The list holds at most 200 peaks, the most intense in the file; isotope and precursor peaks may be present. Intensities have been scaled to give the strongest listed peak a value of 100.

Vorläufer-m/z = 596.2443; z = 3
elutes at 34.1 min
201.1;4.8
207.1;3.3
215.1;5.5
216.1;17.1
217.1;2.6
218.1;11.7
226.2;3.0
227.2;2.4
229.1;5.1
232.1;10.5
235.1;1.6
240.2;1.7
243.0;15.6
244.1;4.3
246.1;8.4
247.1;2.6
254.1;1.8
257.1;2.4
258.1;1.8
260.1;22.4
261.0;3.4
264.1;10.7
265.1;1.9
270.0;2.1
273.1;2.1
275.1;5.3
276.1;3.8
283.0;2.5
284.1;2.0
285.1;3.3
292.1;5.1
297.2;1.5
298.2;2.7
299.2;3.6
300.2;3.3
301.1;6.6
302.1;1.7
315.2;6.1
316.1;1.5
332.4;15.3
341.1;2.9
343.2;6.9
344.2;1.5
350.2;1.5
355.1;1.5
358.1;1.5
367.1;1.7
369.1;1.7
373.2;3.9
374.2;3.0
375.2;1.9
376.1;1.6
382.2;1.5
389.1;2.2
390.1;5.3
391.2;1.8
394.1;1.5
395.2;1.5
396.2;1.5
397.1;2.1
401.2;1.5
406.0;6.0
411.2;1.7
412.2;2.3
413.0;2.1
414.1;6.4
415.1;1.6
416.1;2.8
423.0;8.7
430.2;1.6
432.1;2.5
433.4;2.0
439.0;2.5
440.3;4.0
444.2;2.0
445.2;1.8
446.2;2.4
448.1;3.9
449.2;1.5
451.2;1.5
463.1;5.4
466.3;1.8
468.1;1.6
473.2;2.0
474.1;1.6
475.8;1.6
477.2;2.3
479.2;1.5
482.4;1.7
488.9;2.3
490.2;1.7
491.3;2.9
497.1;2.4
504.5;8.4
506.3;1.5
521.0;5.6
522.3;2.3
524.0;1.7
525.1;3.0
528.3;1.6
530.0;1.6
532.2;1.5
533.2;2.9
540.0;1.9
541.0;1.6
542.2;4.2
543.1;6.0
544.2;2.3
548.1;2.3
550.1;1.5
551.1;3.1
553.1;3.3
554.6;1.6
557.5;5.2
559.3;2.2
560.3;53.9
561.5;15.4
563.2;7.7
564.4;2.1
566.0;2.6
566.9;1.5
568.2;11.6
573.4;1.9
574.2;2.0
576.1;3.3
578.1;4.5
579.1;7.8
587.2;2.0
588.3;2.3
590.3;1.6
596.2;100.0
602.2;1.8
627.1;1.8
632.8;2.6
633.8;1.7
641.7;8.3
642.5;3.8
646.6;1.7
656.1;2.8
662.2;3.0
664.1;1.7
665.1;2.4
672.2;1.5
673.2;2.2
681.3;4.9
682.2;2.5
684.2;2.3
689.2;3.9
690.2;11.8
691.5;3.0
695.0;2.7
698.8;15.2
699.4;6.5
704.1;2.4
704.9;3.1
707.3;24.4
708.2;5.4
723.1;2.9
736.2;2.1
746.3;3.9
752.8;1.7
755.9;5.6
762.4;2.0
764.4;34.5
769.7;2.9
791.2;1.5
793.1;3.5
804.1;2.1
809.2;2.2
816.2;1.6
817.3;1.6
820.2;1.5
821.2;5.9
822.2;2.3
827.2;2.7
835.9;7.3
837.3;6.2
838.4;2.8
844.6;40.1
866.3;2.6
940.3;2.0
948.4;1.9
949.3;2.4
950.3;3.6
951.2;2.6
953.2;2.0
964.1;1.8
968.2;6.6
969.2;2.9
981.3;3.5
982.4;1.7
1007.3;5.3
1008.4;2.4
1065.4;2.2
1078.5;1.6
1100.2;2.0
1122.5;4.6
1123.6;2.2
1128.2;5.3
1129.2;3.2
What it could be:
- VC(cam)MNC(cam)DYHFPMNAK, 99%
Chemical formula: C75H111N21O22S4
Monoisotopic mass: 1785.7095 Da
Intensity explained: 32%
Backbone bonds with an ion: 12 of 13
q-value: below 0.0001
From protein: Acetyl-coenzyme A carboxylase carboxyl transferase subunit beta (accD, C0SP93)
Residues the ladder does not order: V1-C2
Fragment matches:
201.1: y2-17
218.1: y2
232.1: a2 or y4(2+)
260.1: b2
315.2: y3-17
332.4: y3
423.0: y7(2+)
463.1: y4
504.5: y8(2+)
543.1: y5-17
544.2: y5-17 13C
560.3: y5
641.7: y10(2+)
698.8: y11(2+)
707.3: y6
708.2: y6 13C
764.4: y12(2+)
821.2: b13(2+)
844.6: y13(2+) or y7
1007.3: y8
1008.4: y8 13C
1122.5: y9
1123.6: y9 13C

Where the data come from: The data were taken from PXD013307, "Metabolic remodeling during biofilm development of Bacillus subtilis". Organism: Bacillus subtilis subsp. subtilis NCIB 3610 = ATCC 6051 = DSM 10. Sample details: strain: NCIB 3610; material: pellicle biofilm cells; time: 28 h. Proteolysis was carried out with trypsin. Fragmentation type: HCD. MS2 resolution: low (0.5 m/z tolerance).